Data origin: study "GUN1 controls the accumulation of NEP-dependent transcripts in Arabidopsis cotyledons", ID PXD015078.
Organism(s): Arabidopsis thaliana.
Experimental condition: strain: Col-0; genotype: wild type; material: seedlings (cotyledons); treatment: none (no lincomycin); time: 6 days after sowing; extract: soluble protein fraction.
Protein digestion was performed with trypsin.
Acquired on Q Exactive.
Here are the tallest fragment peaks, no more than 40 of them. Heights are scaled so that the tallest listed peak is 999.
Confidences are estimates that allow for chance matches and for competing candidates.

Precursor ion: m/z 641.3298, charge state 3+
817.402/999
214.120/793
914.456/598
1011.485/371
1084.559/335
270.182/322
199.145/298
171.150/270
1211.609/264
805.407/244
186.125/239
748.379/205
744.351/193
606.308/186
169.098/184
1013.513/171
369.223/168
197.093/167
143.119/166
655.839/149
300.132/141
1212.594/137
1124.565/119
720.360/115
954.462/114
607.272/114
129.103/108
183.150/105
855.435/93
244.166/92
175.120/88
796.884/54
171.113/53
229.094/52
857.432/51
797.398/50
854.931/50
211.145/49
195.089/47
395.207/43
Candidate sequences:
  VNVNGGAVSLGHPLGC[+57.0215]SGAR | 99%
Modifications: carbamidomethylation on C16
Bond coverage: 12 of 19
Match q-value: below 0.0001
Neutral mass: 1920.968 Da
Order not shown by the fragments: V1-N2, G5-A7, G15-A19
Peak assignments: internal-AV-CO = 143.12, internal-AV = 171.11, y1 = 175.12, internal-PL-CO = 183.15, a2 = 186.13, internal-GH = 195.09, b2-NH3 = 197.09, internal-PL = 211.15, b2 = 214.12, internal-NGG = 229.09, internal-NGGA = 300.13, internal-SLGH = 395.21, y12++ = 606.31, y6 = 607.27, y13++ = 655.84, y7 = 720.36, y16++ = 748.38, y17-NH3++ = 796.88, y17++ = 805.41, y8 = 817.40, y18++ = 854.93, y18++ M+1 = 855.44, y9 = 954.46, y10 = 1011.49, y11 = 1124.57, y12 = 1211.61